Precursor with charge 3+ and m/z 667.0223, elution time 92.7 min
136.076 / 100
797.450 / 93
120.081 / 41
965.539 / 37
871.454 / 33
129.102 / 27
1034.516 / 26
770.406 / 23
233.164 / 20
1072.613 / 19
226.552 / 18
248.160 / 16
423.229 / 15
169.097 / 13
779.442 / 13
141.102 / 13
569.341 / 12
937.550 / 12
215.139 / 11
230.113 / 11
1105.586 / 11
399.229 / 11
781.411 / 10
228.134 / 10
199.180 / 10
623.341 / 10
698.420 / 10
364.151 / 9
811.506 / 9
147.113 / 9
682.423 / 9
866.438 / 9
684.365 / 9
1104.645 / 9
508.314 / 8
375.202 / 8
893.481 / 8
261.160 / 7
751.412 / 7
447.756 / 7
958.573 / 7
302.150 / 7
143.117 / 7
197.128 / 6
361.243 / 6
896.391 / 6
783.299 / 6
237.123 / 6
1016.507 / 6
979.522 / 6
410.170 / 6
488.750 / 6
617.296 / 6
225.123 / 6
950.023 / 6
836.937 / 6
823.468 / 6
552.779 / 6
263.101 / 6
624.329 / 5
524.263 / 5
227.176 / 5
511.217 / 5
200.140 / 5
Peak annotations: 147.11: y1, 248.16: y2, 361.24: y3, 508.31: y4, 623.34: y5, 770.41: y6, 871.45: y7, 1034.52: y8, 569.34: b5, 682.42: b6, 797.45: b7, 399.23: b7^2, 447.76: b8^2, 965.54: b9, 129.10: y1-H2O, 1016.51: y8-H2O, 779.44: b7-H2O, 143.12: a2, 937.55: a9, 141.10: PA-CO internal, 169.10: PA internal, 197.13: IT-H2O internal, 215.14: IT internal, 233.16: FI-CO internal, 261.16: FI internal, 263.10: FD internal, 364.15: TFD internal, 410.17: FDF internal, 511.22: TFDF internal, 120.08: Imm-F, 136.08: Imm-Y
Match: LGRLELDPAYTFDFITK
Estimated confidence: 99%
Calculated monoisotopic mass: 1998.0462 Da
Precursor mass error: -0.6 ppm
Intensity explained: 69%
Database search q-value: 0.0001
From protein: DUF7033 domain-containing protein (Ferpe_0111, H9U9S9)
Residues: 239-255
Organism: Fervidobacterium pennivorans
Residues whose order the peaks leave open: L1-E5

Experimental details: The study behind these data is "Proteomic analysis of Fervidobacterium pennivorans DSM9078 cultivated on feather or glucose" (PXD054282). Taxon: Fervidobacterium pennivorans DSM 9078. Recorded for this sample: strain: DSM 9078; genome: CP003260. Digested with trypsin. Instrument of acquisition: Orbitrap Exploris 480.